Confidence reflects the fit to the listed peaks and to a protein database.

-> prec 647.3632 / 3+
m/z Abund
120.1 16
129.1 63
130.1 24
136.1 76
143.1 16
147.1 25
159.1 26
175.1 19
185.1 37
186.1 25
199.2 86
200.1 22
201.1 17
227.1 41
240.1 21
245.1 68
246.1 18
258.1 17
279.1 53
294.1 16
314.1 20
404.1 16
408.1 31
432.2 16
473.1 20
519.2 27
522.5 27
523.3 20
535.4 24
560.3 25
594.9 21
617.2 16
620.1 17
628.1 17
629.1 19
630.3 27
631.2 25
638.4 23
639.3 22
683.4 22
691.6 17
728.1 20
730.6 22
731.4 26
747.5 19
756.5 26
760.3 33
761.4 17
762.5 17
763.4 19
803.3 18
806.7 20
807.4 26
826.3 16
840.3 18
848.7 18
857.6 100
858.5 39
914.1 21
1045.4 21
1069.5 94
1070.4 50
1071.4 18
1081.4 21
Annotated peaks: 129.1 is y1-H2O, 147.1 is y1, 199.2 is a2, 227.1 is b2, 246.1 is y2, 432.2 is y4, 535.4 is y10++, 560.3 is y5, 628.1 is y12++, 631.2 is y6, 756.5 is y14++, 760.3 is y7, 761.4 is y7 M+1, 807.4 is y15++, 857.6 is y16++, 914.1 is y17++, 1069.5 is y10, 1070.4 is y10 M+1
Best hit: LLTTEQGKPLVEAQGEVK (99%)
Molecular formula: C85H146N22O29; Error: +2.7 ppm; Protein: Succinate-semialdehyde dehydrogenase (A0A913YNU7)

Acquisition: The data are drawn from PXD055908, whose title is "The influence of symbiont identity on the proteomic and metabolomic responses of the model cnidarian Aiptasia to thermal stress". The sample was taken from Exaiptasia diaphana. The study asks how the identity of the dinoflagellate symbiont (native Breviolum minutum versus non-native Symbiodinium microadriaticum or Durusdinium trenchii) shapes the host proteome and metabolome response of the anemone Aiptasia to heat stress. Inoculated anemones were kept at control temperature or ramped to 32 °C, with 5 replicate jars per symbiont and temperature, and the host fraction was analysed. Host fraction separated from symbionts by centrifugation, freeze-dried; proteins from metabolite-extraction pellet by filter-aided prep (SDC, reduction, alkylation, trypsin), C18 desalting; nanoLC C18 gradient, Orbitrap Fusion Lumos DDA top-20 HCD, ion-trap MS2. Recorded for this sample: material: host tissue fraction (symbionts removed). The protein sample was treated with trypsin for digestion. The measurements used Orbitrap Fusion Lumos as the mass spectrometer and HCD for fragmentation. Fragment m/z values are accurate only to about 0.5.